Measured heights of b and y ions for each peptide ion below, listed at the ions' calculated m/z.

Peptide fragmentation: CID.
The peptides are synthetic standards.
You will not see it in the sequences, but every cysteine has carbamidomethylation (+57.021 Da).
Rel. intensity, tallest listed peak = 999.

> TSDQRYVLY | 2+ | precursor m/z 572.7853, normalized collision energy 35
182.081 178 y1
189.087 22 b2
295.165 460 y2
304.114 12 b3
357.203 1 y5++
376.172 9 b6++
394.234 19 y3
421.232 2 y6++
425.706 153 b7++
432.173 39 b4
478.745 20 y7++
482.248 999 b8++
522.261 7 y8++
557.297 25 y4
588.274 52 b5
713.398 32 y5
751.337 72 b6
841.457 36 y6
850.405 902 b7
956.484 90 y7
963.489 614 b8
1043.516 4 y8

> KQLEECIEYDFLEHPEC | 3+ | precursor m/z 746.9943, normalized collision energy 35
250.147 1 b4++
257.161 3 b2
308.091 15 y2
336.126 2 y5++
370.245 18 b3
392.668 11 y6++
394.684 27 b6++
405.144 230 y3
451.226 28 b7++
466.203 24 y7++
499.287 36 b4
515.747 78 b8++
523.716 18 y8++
542.203 253 y4
597.279 118 b9++
605.248 83 y9++
628.330 63 b5
654.792 191 b10++
669.769 52 y10++
671.245 420 y5
726.311 70 y11++
728.327 353 b11++
784.329 450 y6
784.869 450 b12++
788.361 35 b6
806.326 36 y12++
849.390 662 b13++
870.848 32 y13++
901.445 78 b7
917.919 999 b14++
931.398 152 y7
935.369 48 y14++
966.446 58 b15++
991.911 153 y15++
1030.487 392 b8
1030.967 392 b16++
1046.425 113 y8
1055.940 136 y16++
1193.551 25 b9
1209.488 54 y9
1308.578 38 b10
1338.531 11 y10
1451.615 2 y11
1455.646 6 b11
1568.730 3 b12

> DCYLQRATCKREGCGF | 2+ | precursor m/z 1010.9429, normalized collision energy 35
383.138 7 y3
439.128 13 b3
440.160 2 y4
504.732 2 b8++
507.218 2 y8++
552.212 9 b4
569.202 4 y5
593.261 1 y10++
725.304 31 y6
726.845 31 b11++
735.340 13 y12++
791.367 49 b12++
819.877 19 b13++
836.372 33 b6
853.398 37 y7
873.414 49 y14++
899.893 15 b14++
928.403 63 b15++
953.429 999 y15++
1013.429 1 y8
1114.477 21 y9
1168.487 15 b9
1185.514 75 y10
1296.582 31 b10
1341.615 2 y11
1452.683 15 b11
1581.726 1 b12
1582.758 1 y13

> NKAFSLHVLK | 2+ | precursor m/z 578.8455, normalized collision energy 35
243.145 240 b2
260.197 61 y2
305.208 3 y5++
314.182 183 b3
331.187 6 b6++
359.265 56 y3
399.716 30 b7++
422.258 22 y7++
449.251 69 b8++
457.777 42 y8++
461.251 130 b4
496.324 137 y4
521.824 143 y9++
548.283 82 b5
609.408 60 y5
661.367 94 b6
696.440 256 y6
798.426 59 b7
843.509 781 y7
897.494 165 b8
914.546 999 y8
1010.578 153 b9
1042.641 5 y9